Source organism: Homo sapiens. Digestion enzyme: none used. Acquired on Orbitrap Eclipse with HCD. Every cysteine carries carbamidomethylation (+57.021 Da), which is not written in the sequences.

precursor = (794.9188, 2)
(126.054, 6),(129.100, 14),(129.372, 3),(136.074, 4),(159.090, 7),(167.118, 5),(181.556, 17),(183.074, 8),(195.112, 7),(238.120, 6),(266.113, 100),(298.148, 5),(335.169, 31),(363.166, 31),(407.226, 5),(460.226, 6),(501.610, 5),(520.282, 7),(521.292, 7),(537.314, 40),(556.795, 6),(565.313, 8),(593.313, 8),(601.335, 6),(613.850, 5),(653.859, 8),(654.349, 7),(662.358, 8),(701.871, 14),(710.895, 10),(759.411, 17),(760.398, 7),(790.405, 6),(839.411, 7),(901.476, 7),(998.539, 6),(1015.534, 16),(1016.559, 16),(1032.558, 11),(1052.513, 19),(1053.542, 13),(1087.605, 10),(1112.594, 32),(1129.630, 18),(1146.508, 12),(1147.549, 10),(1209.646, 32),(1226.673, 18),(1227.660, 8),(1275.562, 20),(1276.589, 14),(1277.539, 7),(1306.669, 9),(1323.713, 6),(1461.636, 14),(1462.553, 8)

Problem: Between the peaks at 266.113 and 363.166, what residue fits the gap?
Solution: Delta = 97.053; match: proline (P) (residue mass 97.053).

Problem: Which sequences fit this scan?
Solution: [-17.0265]-QGPPPPPQGGRPPRPA
Assignment confidence: 99%

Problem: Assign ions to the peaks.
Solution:
537.31	y5
1032.56	y10
1129.63	y11
565.31	y11^2
1226.67	y12
613.85	y12^2
1323.71	y13
662.36	y13^2
710.90	y14^2
266.11	b3
363.17	b4
460.23	b5
839.41	b9
1052.51	b11
701.87	b14^2
520.28	y5-17
1015.53	y10-17
1112.59	y11-17
556.80	y11-17^2
1209.65	y12-17
653.86	y13-17^2
238.12	a3
335.17	a4
167.12	int(PP-28)
195.11	int(PP)
593.31	int(PPQGGR)

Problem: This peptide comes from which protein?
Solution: Basic salivary proline-rich protein 4 (PRB4, P10163), residues 288 to 303.

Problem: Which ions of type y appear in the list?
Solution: y5, y10, y11, y12, y13 and y14.

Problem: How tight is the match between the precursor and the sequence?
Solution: -2.5 ppm, based on a calculated m/z of 794.9208.

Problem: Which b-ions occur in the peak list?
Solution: b3, b4, b5, b9, b11 and b14.